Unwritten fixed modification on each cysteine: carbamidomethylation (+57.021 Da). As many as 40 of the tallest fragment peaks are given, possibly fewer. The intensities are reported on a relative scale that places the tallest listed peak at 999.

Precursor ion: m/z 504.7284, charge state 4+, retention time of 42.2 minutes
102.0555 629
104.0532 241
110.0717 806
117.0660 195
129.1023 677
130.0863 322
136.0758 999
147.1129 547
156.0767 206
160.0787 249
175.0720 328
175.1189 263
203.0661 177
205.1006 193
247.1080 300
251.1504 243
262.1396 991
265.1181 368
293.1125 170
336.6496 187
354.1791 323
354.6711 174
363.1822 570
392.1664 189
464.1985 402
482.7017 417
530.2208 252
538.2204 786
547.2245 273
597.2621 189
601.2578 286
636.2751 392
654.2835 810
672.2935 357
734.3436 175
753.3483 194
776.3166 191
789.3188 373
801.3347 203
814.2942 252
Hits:
1. (+42.01)-KGSLHDSGVEYEAHSDDK	high
PTMs: acetylation on the N-terminus | Elemental formula: C84H126N24O34 | Error: -1.2 ppm | Matched intensity: 70% | Cleavages seen: 9 of 17 | Protein's organism: Homo sapiens | Precursor neutral mass: 2014.884 Da
Peak labels: 136.0758 [immonium Y]; 262.1396 [y2]; 654.2835 [y6-H2O]; 110.0717 [immonium H]; 538.2204 [y9-H2O++]; 129.1023 [y1-H2O]; 102.0555 [immonium E]; 147.1129 [y1]; 482.7017 [y8++]; 464.1985 [y4]; 265.1181 [EY-CO internal]; 672.2935 [y6]; 175.0720 [DS-CO internal]; 130.0863 [y1-NH3]; 601.2578 [y5]; 547.2245 [y9++]; 530.2208 [y14+++]; 251.1504 [LH internal]; 801.3347 [y7]; 392.1664 [y7-H2O++]; 336.6496 [y6++]; 203.0661 [DS internal]; 293.1125 [EY internal]

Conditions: The analysed material came from Homo sapiens. Experimental condition: method: Q Exactive, LC-MS/MS. Spectra were acquired by HCD fragmentation.